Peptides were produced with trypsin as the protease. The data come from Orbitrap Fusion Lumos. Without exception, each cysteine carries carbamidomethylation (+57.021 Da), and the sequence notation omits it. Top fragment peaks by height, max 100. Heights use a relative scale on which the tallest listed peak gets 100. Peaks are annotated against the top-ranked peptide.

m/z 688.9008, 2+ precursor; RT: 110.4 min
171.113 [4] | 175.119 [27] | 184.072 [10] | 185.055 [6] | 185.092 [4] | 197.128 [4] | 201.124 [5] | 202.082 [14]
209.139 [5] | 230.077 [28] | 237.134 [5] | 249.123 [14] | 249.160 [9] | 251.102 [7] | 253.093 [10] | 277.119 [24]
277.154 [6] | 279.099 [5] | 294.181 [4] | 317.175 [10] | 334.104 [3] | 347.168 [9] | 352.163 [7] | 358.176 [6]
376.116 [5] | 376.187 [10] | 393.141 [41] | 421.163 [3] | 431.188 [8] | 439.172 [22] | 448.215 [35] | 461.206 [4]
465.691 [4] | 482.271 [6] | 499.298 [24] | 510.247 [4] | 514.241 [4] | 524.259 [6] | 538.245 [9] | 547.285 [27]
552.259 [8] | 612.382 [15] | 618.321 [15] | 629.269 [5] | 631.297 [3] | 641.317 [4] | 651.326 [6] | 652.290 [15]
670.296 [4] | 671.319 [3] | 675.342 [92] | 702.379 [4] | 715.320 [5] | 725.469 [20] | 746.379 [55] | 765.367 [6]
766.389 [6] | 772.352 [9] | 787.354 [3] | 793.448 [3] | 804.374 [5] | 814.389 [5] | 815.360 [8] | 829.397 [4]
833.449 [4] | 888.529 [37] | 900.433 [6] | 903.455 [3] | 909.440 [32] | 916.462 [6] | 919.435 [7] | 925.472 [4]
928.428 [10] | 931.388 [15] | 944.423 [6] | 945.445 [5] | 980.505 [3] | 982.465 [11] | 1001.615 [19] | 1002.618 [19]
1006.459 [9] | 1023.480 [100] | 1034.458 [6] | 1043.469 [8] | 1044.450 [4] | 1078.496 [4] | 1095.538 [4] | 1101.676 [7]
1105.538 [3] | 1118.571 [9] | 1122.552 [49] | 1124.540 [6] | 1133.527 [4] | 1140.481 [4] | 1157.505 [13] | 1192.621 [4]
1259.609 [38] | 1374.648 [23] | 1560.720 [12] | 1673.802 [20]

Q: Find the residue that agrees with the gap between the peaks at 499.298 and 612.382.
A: Gap: 113.084 | Match: leucine or isoleucine (L/I) | Residue mass: 113.084

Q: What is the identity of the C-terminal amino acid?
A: That is arginine (R).

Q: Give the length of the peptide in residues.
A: It contains 11 residues.

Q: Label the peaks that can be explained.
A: 175.119 y1 +R, 499.298 y4 +PNL, 612.382 y5 +L, 725.469 y6 +L, 888.529 y7 +Y, 1001.615 y8 +I, 277.119 b2 +EF, 376.187 b3 +V, 482.271 y4-NH3, 358.176 b3-H2O, 249.123 a2, 1002.618 y8 M+1

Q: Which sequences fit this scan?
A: EFVIYLLPNLR
Match confidence: confident
Another precursor seems to contribute: NDYIWDHVNYAGAVTGDR (3+, m/z 689.32): 230.077 b2, 347.168 y3, 393.141 b3, 448.215 y4, 547.285 y5, 618.321 y6, 675.342 y7, 746.379 y8, 909.440 y9, 1023.480 y10, 1122.552 y11, 1157.505 b9, 1259.609 y12, 1374.648 y13, 1560.720 y14, 1673.802 y15